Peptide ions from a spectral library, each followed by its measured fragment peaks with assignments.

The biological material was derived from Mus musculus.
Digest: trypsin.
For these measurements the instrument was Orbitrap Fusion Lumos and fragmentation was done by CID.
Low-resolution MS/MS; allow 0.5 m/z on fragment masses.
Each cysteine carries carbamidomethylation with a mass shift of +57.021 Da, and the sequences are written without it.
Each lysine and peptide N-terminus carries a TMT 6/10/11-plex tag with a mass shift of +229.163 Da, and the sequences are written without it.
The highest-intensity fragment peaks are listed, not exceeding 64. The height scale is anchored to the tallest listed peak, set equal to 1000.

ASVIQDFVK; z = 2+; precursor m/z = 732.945
230.2=106,
273.2=50 "a1",
301.2=73 "b1",
360.2=33,
370.2=31 "b2-H2O",
376.3=315 "y1",
388.3=166 "b2",
459.3=102 "a3",
469.4=43 "b3-H2O",
475.3=124 "y2",
487.2=335 "b3",
520.3=32,
529.3=50,
570.4=35,
572.4=37 "a4",
600.3=319 "b4",
605.9=74,
614.6=40,
622.4=1000 "y3",
623.4=70 "y3 13C",
632.1=27,
649.7=31,
655.2=27,
696.4=44,
700.4=46 "a5",
701.3=25,
702.9=29,
704.7=26,
710.1=35,
712.3=29,
715.0=46,
716.7=51,
718.0=63,
719.4=34 "y4-H2O",
720.7=69,
721.7=30,
724.0=396 "precursor-H2O++",
761.8=41,
816.1=27,
839.5=60,
841.0=39,
842.0=27,
843.4=892 "b6",
844.3=99 "b6 13C",
845.7=32,
848.3=79,
865.5=262 "y5",
936.5=37,
978.6=379 "y6",
990.6=194 "b7",
1077.6=118 "y7",
1089.5=215 "b8",
1107.4=47,
1163.5=33,
1164.7=222 "y8",
1235.7=112,
1290.6=36,
1306.7=133,
1307.7=209,
1308.8=102,
1309.8=133,
1310.9=174,
1336.8=26,
1391.9=28
Estimated confidence: secure

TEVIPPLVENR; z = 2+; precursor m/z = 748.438
230.1=59,
272.1=33 "y2-NH3",
289.1=129 "y2",
303.3=29 "a1",
331.3=68 "b1",
432.3=48 "a2",
440.3=37,
460.2=289 "b2",
531.3=77 "a3",
536.2=45,
554.2=44,
559.3=556 "b3",
560.3=51 "b3 13C",
576.2=47,
644.3=63 "a4",
650.3=39,
667.4=31,
670.5=33,
672.3=925 "b4",
673.4=63 "b4 13C",
684.4=31,
686.4=29,
695.6=52,
706.9=59,
708.1=31,
709.9=64,
715.2=50,
716.5=638,
718.0=47,
721.3=41,
726.1=49,
727.2=104 "y6",
728.1=34 "y6 13C",
730.5=252,
731.8=33,
736.4=39,
739.5=505 "precursor-H2O++",
764.4=33,
766.3=127,
769.3=42 "b5",
789.0=49,
807.3=84 "y7-NH3",
824.5=1000 "y7",
836.5=33,
924.9=77,
937.4=243 "y8",
942.5=45,
944.8=462,
945.8=42,
979.5=77 "b7",
1036.6=271 "y9",
1056.4=34,
1078.5=53 "b8",
1095.6=66,
1165.7=135 "y10",
1207.6=186 "b9",
1208.6=42 "b9 13C",
1266.7=113,
1321.7=75 "b10",
1337.7=114,
1338.8=140,
1339.8=46,
1340.7=77,
1341.8=87
Estimated confidence: secure

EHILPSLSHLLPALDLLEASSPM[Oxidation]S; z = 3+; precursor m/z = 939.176
350.1=245 "y3",
351.1=56 "y3 13C",
437.2=104 "y4",
438.2=30 "y4 13C",
488.0=44,
506.0=26,
595.2=34 "y6",
622.9=76,
679.1=59,
698.3=46,
724.3=50 "y7",
735.6=336 "b11++",
741.3=51,
764.6=37,
788.0=28,
820.0=37,
876.4=124 "b14++",
890.8=51,
904.4=45,
918.0=71,
919.5=26,
923.3=60,
926.1=25,
927.5=65,
928.2=30,
929.0=28,
951.0=32,
986.3=47,
987.0=25,
990.5=169 "b16++ or y19-H2O++",
996.9=30,
999.4=29,
1005.1=32,
1019.5=52 "b7",
1024.8=28,
1035.1=34,
1042.8=28,
1047.1=318 "b17++",
1055.9=29,
1089.5=28,
1101.2=30,
1111.6=413 "b18++",
1146.4=64,
1147.2=577,
1148.2=58,
1153.7=37,
1178.5=24 "y11",
1181.7=251 "b20-H2O++ or b20-NH3++",
1182.6=29,
1190.7=585,
1215.8=207 "a9",
1216.5=227,
1217.1=36,
1219.1=40,
1219.9=34,
1224.5=96 "b21-H2O++",
1225.3=1000,
1226.8=38,
1234.2=785 "b21++",
1235.2=67,
1244.3=34,
1346.7=35 "y13",
1347.6=28 "y13 13C",
1470.8=25
Estimated confidence: secure

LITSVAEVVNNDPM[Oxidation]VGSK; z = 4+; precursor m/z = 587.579
230.2=75,
363.2=58,
376.3=305 "y1",
377.2=88 "y1 13C",
407.8=177,
423.2=80,
430.1=64,
432.2=252 "y6++",
463.3=222 "y2",
469.1=70,
472.4=382 "b7++",
480.6=72,
489.6=79,
502.3=78 "y3-H2O",
513.9=199,
518.3=67,
520.3=362 "y3",
521.9=881 "b8++",
526.6=204,
529.3=55 "a3",
531.1=72,
537.6=142,
538.3=64,
543.6=60,
545.4=83,
546.8=146 "y8++",
551.8=129,
559.2=122,
565.5=59,
567.3=70,
569.4=137,
570.2=123,
571.4=750 "b9++",
573.2=72,
574.3=112,
576.8=118,
578.8=1000,
581.6=54,
594.7=115,
595.4=84,
603.9=339 "y9++",
610.1=184,
619.3=74,
620.3=86,
623.4=97,
629.2=292,
644.5=398 "b4",
653.4=578 "y10++",
658.4=240,
685.5=119 "b11++",
693.8=73,
703.1=82 "y11++",
725.1=72,
742.7=88,
743.7=162,
789.5=216,
814.5=90 "b6",
816.0=89,
822.7=761,
824.2=59,
856.5=69,
864.9=119 "b14++",
943.6=160 "b7",
1042.8=56 "b8"
Estimated confidence: secure

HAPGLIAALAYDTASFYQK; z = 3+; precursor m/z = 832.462
339.3=49,
376.2=198 "y1",
377.1=36 "y1 13C",
445.5=134 "b7++",
481.0=318 "b8++",
504.4=216 "y2",
505.3=60 "y2 13C",
537.3=166 "b9++ or y7++",
538.0=94,
573.0=404 "b10++",
623.4=37,
649.9=40,
654.8=76,
667.6=716,
676.1=36,
705.3=57 "b5",
711.9=197 "b12++ or y10++",
712.6=104,
752.7=67,
753.7=83 "b13-H2O++",
762.7=429 "b13++",
775.7=43,
784.0=36,
789.1=685 "b14-H2O++",
790.4=38,
798.2=511 "b14++",
801.5=48,
809.7=51,
812.2=42,
814.3=190 "y4",
815.3=159,
817.4=101,
818.4=53,
819.3=65,
820.9=232,
821.6=72,
823.6=77,
839.6=42 "y13++",
841.8=45,
851.9=45,
858.8=42,
882.2=43,
892.2=45,
901.4=321 "y5",
902.6=237 "y5 13C",
905.2=42,
906.3=1000,
915.3=271 "b16++",
972.5=124 "y6",
973.7=79 "y6 13C",
996.1=47,
996.9=731 "b17++",
998.0=43,
1051.9=47,
1061.0=964 "b18++",
1069.6=70,
1073.7=78 "b9",
1074.4=78,
1170.4=42,
1188.6=69 "y8",
1334.6=42 "y9-NH3",
1351.8=46 "y9",
1352.7=61,
1423.7=80
Estimated confidence: secure